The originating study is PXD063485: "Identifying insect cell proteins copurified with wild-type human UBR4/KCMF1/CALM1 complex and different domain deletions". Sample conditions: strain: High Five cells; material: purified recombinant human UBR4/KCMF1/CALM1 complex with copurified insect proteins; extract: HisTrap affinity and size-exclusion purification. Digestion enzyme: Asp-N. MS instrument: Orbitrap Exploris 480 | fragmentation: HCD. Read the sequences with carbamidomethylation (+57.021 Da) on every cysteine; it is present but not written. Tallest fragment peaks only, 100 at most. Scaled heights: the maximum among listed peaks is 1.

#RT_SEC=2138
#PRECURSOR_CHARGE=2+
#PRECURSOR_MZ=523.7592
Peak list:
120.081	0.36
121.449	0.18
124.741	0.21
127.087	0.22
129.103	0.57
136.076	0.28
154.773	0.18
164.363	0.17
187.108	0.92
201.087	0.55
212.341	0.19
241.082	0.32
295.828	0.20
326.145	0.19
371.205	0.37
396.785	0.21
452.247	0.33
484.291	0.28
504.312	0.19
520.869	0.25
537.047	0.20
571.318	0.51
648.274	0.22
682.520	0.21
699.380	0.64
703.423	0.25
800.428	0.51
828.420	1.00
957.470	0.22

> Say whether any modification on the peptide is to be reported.
No, none.

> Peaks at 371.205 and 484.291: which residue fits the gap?
Gap of 113.086 observed, consistent with residue mass 113.084 for leucine or isoleucine (L/I).

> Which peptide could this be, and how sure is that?
1. DVRISQEEA	firm

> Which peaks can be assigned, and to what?
ion	m/z
b7	828.420
a2	187.108
b6	699.380
y2-H2O	201.087
b5	571.318
a7	800.428
b3	371.205
b4	484.291
b8	957.470

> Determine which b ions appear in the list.
b3, b4, b5, b6, b7 and b8.